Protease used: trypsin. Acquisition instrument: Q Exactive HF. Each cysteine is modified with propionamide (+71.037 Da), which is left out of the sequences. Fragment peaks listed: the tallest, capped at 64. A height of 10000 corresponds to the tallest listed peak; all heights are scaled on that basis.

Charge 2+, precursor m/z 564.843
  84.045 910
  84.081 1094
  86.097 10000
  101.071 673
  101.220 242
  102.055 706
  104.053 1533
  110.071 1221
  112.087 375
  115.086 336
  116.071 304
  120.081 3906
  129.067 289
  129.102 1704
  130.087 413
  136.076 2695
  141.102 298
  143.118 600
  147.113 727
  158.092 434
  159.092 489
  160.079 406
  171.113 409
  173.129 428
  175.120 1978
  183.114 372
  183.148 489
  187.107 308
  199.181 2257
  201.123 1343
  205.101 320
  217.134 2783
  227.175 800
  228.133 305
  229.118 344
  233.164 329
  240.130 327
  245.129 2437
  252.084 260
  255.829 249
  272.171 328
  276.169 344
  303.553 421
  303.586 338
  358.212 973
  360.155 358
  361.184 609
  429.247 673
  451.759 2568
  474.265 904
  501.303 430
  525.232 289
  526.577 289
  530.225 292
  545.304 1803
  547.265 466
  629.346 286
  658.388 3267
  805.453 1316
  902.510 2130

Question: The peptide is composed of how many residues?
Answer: Length: 10 residues.

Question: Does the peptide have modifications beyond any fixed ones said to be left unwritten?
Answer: None.

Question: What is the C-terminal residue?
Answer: R, that is, arginine.

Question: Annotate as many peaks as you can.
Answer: y1 175.12, y3 361.18, y4 474.27, y5 545.30, y6 658.39, y7 805.45, y8 902.51, y8^2 451.76, b2 227.18, y1-NH3 158.09, a2 199.18, internal-LG-CO 143.12, internal-LG 171.11, internal-PF-CO 217.13, internal-PF 245.13, internal-LPF 358.21, internal-PFLA 429.25, immonium E-H2O 84.05, immonium L/I 86.10, immonium E 102.06, immonium R-NH3 112.09, immonium F 120.08

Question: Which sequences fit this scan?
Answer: {"LLPFLALGER": "confident, 99%"}

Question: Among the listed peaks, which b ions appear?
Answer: b2.

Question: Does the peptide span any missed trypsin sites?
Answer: Missed sites: 0.